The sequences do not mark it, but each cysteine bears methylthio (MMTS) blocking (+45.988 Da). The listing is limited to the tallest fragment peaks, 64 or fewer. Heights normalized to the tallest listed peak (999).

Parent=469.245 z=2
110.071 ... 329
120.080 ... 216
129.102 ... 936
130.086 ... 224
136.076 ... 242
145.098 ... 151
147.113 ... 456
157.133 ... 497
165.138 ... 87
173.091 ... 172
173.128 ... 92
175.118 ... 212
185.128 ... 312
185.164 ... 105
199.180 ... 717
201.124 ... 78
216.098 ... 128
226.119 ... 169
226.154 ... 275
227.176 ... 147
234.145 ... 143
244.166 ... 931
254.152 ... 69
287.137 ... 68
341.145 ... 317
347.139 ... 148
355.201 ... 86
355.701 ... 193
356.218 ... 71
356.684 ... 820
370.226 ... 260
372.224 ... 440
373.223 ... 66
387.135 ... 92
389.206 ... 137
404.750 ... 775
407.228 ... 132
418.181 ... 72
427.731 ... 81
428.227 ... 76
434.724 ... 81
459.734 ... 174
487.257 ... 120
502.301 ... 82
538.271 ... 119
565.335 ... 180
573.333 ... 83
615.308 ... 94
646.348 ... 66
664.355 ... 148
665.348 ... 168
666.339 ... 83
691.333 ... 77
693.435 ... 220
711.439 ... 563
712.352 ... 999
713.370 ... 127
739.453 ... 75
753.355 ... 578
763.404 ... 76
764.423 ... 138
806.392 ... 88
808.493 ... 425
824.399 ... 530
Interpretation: IASQMYPK
Conf.: confident
PTMs: none | Formula: C42H68N10O12S | Intensity explained: 36% | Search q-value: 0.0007 | Organism: Rattus norvegicus | Measured neutral mass: 936.475 Da
Ions assigned:
110.071 ... 329 [none]
120.080 ... 216 [none]
129.102 ... 936 [y1-H2O]
130.086 ... 224 [y1-NH3]
136.076 ... 242 [immonium Y]
145.098 ... 151 [none]
147.113 ... 456 [y1]
157.133 ... 497 [a2]
165.138 ... 87 [none]
173.091 ... 172 [none]
173.128 ... 92 [none]
175.118 ... 212 [none]
185.128 ... 312 [b2]
185.164 ... 105 [none]
199.180 ... 717 [none]
201.124 ... 78 [none]
216.098 ... 128 [none]
226.119 ... 169 [none]
226.154 ... 275 [y2-H2O]
227.176 ... 147 [none]
234.145 ... 143 [none]
244.166 ... 931 [y2]
254.152 ... 69 [b3-H2O]
287.137 ... 68 [int ASQ]
341.145 ... 317 [none]
347.139 ... 148 [int SQM]
355.201 ... 86 [none]
355.701 ... 193 [none]
356.218 ... 71 [none]
356.684 ... 820 [none]
370.226 ... 260 [none]
372.224 ... 440 [none]
373.223 ... 66 [none]
387.135 ... 92 [none]
389.206 ... 137 [none]
404.750 ... 775 [none]
407.228 ... 132 [y3]
418.181 ... 72 [none]
427.731 ... 81 [none]
428.227 ... 76 [none]
434.724 ... 81 [none]
459.734 ... 174 [none]
487.257 ... 120 [none]
502.301 ... 82 [none]
538.271 ... 119 [y4]
565.335 ... 180 [none]
573.333 ... 83 [none]
615.308 ... 94 [none]
646.348 ... 66 [none]
664.355 ... 148 [none]
665.348 ... 168 [none]
666.339 ... 83 [y5]
691.333 ... 77 [none]
693.435 ... 220 [none]
711.439 ... 563 [none]
712.352 ... 999 [none]
713.370 ... 127 [none]
739.453 ... 75 [none]
753.355 ... 578 [y6]
763.404 ... 76 [none]
764.423 ... 138 [none]
806.392 ... 88 [y7-H2O]
808.493 ... 425 [none]
824.399 ... 530 [y7]

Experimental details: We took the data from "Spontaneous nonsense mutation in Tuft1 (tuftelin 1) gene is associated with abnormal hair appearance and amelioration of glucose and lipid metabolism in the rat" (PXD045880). This one is from Rattus norvegicus. The study asks how a spontaneous nonsense mutation in the Tuft1 gene, found in the BXH6 recombinant inbred rat strain, affects glucose and lipid metabolism. Liver proteomes of four wild-type and four Tuft1 mutant BXH6 rats were compared by label-free DDA proteomics. The sample: strain: BXH6 recombinant inbred; material: liver; genotype: Tuft1 nonsense mutant. Digestion of the proteins employed trypsin. The fragmentation method was HCD, and the measurements were made on Orbitrap Exploris 480.